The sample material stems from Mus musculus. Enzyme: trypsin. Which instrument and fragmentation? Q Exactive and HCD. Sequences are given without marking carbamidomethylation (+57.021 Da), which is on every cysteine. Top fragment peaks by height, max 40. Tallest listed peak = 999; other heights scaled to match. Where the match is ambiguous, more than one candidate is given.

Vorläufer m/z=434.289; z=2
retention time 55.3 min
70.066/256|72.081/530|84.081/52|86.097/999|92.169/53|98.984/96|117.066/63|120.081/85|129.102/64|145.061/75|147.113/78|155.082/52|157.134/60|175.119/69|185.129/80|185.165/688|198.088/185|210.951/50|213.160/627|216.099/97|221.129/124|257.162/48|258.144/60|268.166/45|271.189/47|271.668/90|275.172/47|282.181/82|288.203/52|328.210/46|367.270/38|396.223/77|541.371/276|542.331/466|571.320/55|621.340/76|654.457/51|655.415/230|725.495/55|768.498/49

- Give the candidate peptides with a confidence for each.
  * VLLPGLQK, probability 0.98

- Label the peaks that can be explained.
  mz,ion
86.097,imm. L/I
185.165,a2
213.160,b2
72.081,imm. V
542.331,y5
70.066,imm. P
655.415,y6
271.668,y5 2+
147.113,y1
396.223,internal PGLQ
129.102,y1-H2O
258.144,y2-NH3
84.081,imm. K-NH3
155.082,internal PG
768.498,y7
257.162,y2-H2O
275.172,y2
328.210,y6 2+
268.166,internal LPG
Looks chimeric with: GSALPLAIK, charge 2, m/z 435.28; its peaks: b2 145.061, b3 216.099, y5 541.371, y6 654.457, y7 725.495